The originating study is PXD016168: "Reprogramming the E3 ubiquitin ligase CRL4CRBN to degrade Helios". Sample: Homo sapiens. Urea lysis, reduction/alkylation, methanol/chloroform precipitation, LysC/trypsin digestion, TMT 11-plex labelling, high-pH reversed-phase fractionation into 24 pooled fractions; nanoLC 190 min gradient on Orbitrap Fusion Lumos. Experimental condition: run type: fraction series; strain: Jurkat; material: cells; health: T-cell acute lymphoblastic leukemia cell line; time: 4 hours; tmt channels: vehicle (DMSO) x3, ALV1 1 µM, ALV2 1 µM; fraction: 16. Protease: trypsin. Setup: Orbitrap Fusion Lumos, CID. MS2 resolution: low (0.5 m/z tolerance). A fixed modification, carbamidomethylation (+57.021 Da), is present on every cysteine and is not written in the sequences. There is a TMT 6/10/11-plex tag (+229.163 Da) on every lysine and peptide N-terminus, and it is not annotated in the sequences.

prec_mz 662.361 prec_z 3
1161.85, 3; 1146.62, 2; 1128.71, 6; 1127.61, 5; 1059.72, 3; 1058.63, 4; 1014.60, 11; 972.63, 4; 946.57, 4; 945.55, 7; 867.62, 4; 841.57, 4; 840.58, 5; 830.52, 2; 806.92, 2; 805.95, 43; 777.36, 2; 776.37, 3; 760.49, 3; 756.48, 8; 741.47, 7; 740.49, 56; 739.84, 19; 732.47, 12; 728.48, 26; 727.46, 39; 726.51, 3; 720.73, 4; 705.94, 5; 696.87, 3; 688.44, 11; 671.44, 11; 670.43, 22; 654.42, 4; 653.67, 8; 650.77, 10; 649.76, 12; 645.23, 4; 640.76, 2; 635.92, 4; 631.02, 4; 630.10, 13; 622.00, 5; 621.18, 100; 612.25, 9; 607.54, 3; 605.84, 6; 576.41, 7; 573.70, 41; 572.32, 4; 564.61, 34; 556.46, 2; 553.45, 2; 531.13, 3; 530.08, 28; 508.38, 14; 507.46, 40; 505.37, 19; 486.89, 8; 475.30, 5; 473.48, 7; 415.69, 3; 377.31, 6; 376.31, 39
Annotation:
376.31: y1 +K
507.46: y2 +M
670.43: y3 +Y
727.46: y4 +G
840.58: y5 +L
688.44: b4
830.52: b6 +AA
945.55: b7 +D
1058.63: b8 +L
530.08: b8++
573.70: b9++ +S
630.10: b10++ +L
739.84: b12++ +GY
1127.61: b9-H2O
564.61: b9-H2O++
621.18: b10-H2O++
649.76: y10++ or b11-H2O++
377.31: y1 M+1
508.38: y2 M+1
671.44: y3 M+1
946.57: b7 M+1
1059.72: b8 M+1
Hits:
* TVEEAADLSLGYMK [high]
Calculated monoisotopic mass: 1984.0593 Da
Cleavages seen: 9 of 13
Protein's organism: Homo sapiens
Precursor neutral mass: 1984.061 Da